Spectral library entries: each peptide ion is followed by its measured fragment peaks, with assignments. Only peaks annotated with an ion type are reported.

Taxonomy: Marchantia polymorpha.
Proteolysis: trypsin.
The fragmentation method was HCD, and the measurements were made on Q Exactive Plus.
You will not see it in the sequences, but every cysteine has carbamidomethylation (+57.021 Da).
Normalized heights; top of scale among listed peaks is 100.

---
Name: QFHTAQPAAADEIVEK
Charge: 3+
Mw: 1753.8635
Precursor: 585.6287
mz: [101.071, 102.055, 110.071, 115.087, 129.102, 130.086, 141.102, 143.081, 147.112, 169.097, 187.071, 215.139, 229.117, 239.113, 240.133, 243.134, 245.076, 248.618, 258.145, 276.155, 284.136, 293.143, 311.170, 316.111, 348.167, 348.661, 357.171, 358.159, 375.223, 387.150, 395.183, 396.166, 396.693, 397.185, 405.697, 413.193, 426.196, 429.197, 432.208, 438.209, 441.217, 476.734, 488.307, 496.227, 497.214, 514.239, 521.774, 555.237, 567.267, 568.253, 617.346, 685.337, 695.323, 696.311, 713.334, 732.374, 803.412, 864.397, 874.449, 881.417, 945.488, 1042.539]
intensity: [37, 6, 10, 12, 11, 12, 25, 7, 26, 27, 5, 5, 5, 6, 16, 4, 10, 5, 13, 21, 5, 5, 4, 11, 21, 16, 41, 12, 29, 12, 4, 5, 5, 10, 42, 11, 5, 14, 7, 10, 20, 9, 15, 5, 7, 6, 35, 6, 20, 9, 16, 6, 23, 34, 93, 34, 50, 9, 100, 5, 25, 29]
assignment: ["a1", "E immonium", "H immonium", "internal AA-CO", "y1-H2O", "y1-NH3", "internal PA-CO", "internal AA", "y1", "internal PA", "internal AD", "internal EI-CO", "internal VE", "internal HT", "internal PAA", "internal EI", "internal DE", "b4-H2O^2", "y2-H2O", "y2", "b5-H2O^2", "b5^2", "internal PAAA", "internal ADE", "b6-H2O^2", "b6-NH3^2", "b6^2", "internal DEI", "y3", "internal AADE", "b3-H2O", "b3-NH3", "b7-H2O^2", "b7-NH3^2", "b7^2", "b3", "internal PAAAD", "internal ADEI", "b8-H2O^2", "internal HTAQ", "b8^2", "b9^2", "y4", "b4-H2O", "b4-NH3", "b4", "y10^2", "internal PAAADE", "b5-H2O", "b5-NH3", "y5", "a6", "b6-H2O", "b6-NH3", "b6", "y6", "y7", "b8-NH3", "y8", "b8", "y9", "y10"]
Match probability: 0.99

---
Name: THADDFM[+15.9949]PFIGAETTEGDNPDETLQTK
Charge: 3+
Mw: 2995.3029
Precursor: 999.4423
mz: [101.071, 102.055, 120.081, 129.066, 129.102, 130.086, 147.113, 171.112, 185.092, 187.144, 203.102, 213.086, 215.137, 217.133, 230.112, 230.150, 231.097, 239.113, 242.149, 245.128, 248.160, 258.108, 310.149, 342.128, 343.196, 358.210, 359.154, 359.189, 371.192, 376.219, 415.233, 417.657, 443.178, 466.178, 466.240, 489.302, 539.717, 590.349, 596.266, 615.311, 624.773, 660.284, 669.258, 684.316, 687.269, 719.393, 724.809, 770.307, 816.286, 816.858, 834.304, 913.455, 931.473, 1014.427, 1045.511, 1073.478, 1078.426, 1082.000, 1127.510, 1160.529, 1163.513, 1191.510, 1199.532, 1217.561, 1248.533, 1319.560, 1346.604, 1447.650, 1548.707, 1805.810]
intensity: [9, 6, 4, 8, 8, 6, 11, 4, 9, 7, 5, 12, 5, 40, 5, 4, 6, 12, 4, 15, 24, 8, 6, 5, 4, 14, 6, 7, 4, 19, 5, 17, 5, 8, 9, 14, 21, 19, 8, 8, 12, 6, 7, 5, 18, 12, 6, 11, 7, 7, 100, 4, 67, 6, 25, 4, 29, 5, 10, 13, 4, 47, 5, 59, 9, 12, 24, 16, 13, 12]
assignment: ["Q immonium", "E immonium", "F immonium", "internal GA", "y1-H2O", "y1-NH3", "y1", "internal IG", "internal PD-CO", "internal TL-CO", "internal TT", "internal PD", "internal TL", "internal PF-CO", "internal QT", "y2-H2O", "internal ET", "b2", "internal LQ", "internal PF", "y2", "internal GAE", "b3", "internal PDE", "internal TLQ", "y3-H2O", "internal GAET", "y3-NH3", "internal IGAE", "y3", "internal PFIG", "b7^2", "internal PDET", "b8^2", "y8^2", "y4", "b9^2", "y5", "b10^2", "internal PFIGAE", "b11^2", "b12^2", "b6-H2O", "internal PDETLQ", "b6", "y6", "b13^2", "b7-CH4SO", "b7-H2O", "b15-H2O^2", "b7", "y8-H2O", "y8", "b9-CH4SO", "y9", "y20-NH3^2", "b9", "y20^2", "b10-CH4SO", "y10", "a10", "b10", "y11-H2O", "y11", "b11", "b12", "y12", "y13", "y14", "y17"]
Match probability: 0.99